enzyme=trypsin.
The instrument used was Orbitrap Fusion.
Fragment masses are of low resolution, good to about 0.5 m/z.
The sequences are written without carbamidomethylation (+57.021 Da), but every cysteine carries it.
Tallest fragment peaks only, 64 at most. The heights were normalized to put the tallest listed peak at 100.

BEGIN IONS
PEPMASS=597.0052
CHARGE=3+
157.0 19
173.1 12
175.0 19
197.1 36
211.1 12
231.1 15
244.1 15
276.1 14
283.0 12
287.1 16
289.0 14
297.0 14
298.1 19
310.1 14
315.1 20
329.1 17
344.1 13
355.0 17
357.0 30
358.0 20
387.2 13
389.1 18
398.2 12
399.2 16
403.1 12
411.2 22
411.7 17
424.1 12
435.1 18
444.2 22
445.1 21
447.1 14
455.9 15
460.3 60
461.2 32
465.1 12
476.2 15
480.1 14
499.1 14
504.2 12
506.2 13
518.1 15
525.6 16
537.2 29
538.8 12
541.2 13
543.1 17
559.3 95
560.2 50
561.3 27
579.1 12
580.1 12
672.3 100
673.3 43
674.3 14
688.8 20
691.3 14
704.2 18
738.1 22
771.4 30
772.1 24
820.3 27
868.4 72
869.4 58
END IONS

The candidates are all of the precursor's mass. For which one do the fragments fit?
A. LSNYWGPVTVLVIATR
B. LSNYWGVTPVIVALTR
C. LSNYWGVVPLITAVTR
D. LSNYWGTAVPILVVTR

Result: B, LSNYWGVTPVIVALTR.

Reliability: 99%
Fragment annotation: [(175.0, "y1"), (276.1, "y2"), (389.1, "y3"), (460.3, "y4"), (559.3, "y5"), (672.3, "y6"), (771.4, "y7"), (868.4, "y8"), (738.1, "y13^2"), (315.1, "b3"), (820.3, "b7"), (157.0, "y1-18"), (541.2, "y5-18"), (297.0, "b3-18"), (298.1, "b3-17"), (704.2, "b6-17"), (173.1, "a2"), (287.1, "a3"), (673.3, "y6 M+1")]